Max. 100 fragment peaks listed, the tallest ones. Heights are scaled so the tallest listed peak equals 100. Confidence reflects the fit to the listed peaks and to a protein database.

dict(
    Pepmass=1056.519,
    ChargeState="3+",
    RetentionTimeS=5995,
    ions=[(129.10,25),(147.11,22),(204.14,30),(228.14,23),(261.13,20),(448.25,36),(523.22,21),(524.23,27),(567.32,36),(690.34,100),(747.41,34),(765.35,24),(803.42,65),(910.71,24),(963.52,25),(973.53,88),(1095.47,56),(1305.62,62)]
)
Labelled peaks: 147.11 (y1 +K); 204.14 (y2 +G); 690.34 (y7); 803.42 (y8 +L); 973.53 (y10 +GI); 523.22 (b4); 765.35 (b6 +IE); 1095.47 (b9 +SQD); 129.10 (y1-H2O); 228.14 (internal GVA); 261.13 (internal M[Oxidation]I)
Proposed sequence: VFEM[Oxidation]IESQDPTM[Oxidation]IGVAVDTVGILGSNVEGK
Confidence in the match: probable, 90%
Lower-ranked matches: nothing close
Modifications: oxidation on M4 and oxidation on M12; Calculated mass: 3166.5414 Da; Share of listed intensity explained: 66%; Cleavages seen: 8 of 29; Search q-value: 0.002; From protein: 26S proteasome non-ATPase regulatory subunit 5 (PSMD5, Q16401); Residues: 300-329; Observed mass: 3166.535 Da

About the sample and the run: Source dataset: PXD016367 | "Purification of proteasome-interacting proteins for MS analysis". organism=Homo sapiens. Formaldehyde cross-linking, lysis with bortezomib, anti-FLAG agarose pull-down, 3xFLAG peptide elution, decrosslinking in LDS buffer, short SDS-PAGE, in-gel trypsin digestion, LC-MS/MS on Q Exactive. Sample conditions: strain: HCT116; material: cells; genotype: PSMD6-EGFP-3xFLAG knock-in (homozygous); treatment: formaldehyde cross-linking 0.2%; extract: anti-FLAG pull-down, FLAG peptide elution. The protein sample was treated with trypsin for digestion. Data were collected with HCD fragmentation on Q Exactive.